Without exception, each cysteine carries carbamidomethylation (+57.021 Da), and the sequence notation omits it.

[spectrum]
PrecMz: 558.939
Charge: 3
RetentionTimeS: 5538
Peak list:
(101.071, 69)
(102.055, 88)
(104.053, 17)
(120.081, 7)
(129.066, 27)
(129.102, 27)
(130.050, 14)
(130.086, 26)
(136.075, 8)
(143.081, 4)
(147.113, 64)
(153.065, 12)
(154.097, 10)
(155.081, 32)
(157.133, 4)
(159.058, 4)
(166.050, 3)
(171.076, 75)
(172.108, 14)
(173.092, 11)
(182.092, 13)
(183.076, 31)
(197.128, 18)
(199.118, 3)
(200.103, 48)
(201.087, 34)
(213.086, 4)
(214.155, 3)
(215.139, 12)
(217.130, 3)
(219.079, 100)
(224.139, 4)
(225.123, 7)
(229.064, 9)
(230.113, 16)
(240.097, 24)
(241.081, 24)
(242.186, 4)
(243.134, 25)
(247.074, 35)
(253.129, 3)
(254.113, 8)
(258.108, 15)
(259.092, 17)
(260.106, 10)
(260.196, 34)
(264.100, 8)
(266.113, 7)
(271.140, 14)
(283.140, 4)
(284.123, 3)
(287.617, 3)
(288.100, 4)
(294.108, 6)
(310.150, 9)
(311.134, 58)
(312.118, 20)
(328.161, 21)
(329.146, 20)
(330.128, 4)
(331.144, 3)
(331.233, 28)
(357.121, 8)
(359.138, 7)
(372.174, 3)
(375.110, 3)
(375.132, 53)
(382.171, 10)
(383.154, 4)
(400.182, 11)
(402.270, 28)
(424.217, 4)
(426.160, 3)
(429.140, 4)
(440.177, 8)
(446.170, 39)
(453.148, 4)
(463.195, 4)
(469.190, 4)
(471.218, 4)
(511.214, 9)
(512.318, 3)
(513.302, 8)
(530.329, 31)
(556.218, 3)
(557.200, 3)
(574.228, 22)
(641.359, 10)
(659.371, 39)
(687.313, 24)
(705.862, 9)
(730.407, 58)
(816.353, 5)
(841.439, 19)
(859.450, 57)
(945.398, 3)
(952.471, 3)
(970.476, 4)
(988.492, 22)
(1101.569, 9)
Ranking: {"DMQAQLEEAEQAALK": 0.99}
Modifications: none | Formula: C69H115N19O27S | Calculated mass: 1673.7931 Da | Bond coverage: 13 of 14 | Precursor neutral mass: 1673.795 Da
Explained peaks: 101.071 = imm Q, 102.055 = imm E, 104.053 = imm M, 129.102 = y1-H2O, 130.086 = y1-NH3, 143.081 = internal AA, 147.113 = y1, 172.108 = internal QA-CO, 173.092 = internal EA-CO, 183.076 = internal EA-H2O, 200.103 = internal QA, 201.087 = internal EA, 215.139 = internal LE-CO, 219.079 = a2, 225.123 = internal LE-H2O, 229.064 = b2-H2O, 230.113 = internal EQ-CO, 240.097 = internal EQ-H2O, 241.081 = internal EE-H2O, 242.186 = y2-H2O, 243.134 = internal LE, 247.074 = b2, 258.108 = internal EQ, 259.092 = internal EE, 260.106 = internal MQ, 260.196 = y2, 271.140 = internal QAA, 311.134 = internal AEQ-H2O, 312.118 = internal EEA-H2O, 328.161 = internal QAQ, 329.146 = internal AEQ, 330.128 = internal EEA, 331.144 = internal MQA, 331.233 = y3, 357.121 = b3-H2O, 372.174 = internal LEE, 375.132 = b3, 400.182 = internal AEQA, 402.270 = y4, 429.140 = b4-NH3, 446.170 = b4, 513.302 = y5-NH3, 530.329 = y5, 556.218 = b5-H2O, 557.200 = b5-NH3, 574.228 = b5, 641.359 = y6-H2O, 659.371 = y6, 687.313 = b6, 705.862 = y13-H2O 2+, 730.407 = y7, 816.353 = b7, 841.439 = y8-H2O, 859.450 = y8, 945.398 = b8, 970.476 = y9-H2O, 988.492 = y9, 1101.569 = y10

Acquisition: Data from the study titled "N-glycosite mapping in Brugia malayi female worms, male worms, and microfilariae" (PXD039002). The origin of the sample is Brugia malayi. Sample conditions: material: whole worms; time: adult female; treatment: PNGase F deglycosylation in 18O water; extract: total tryptic peptides (no enrichment). Proteolysis was carried out with trypsin. Precursors were fragmented using HCD; instrument: Q Exactive.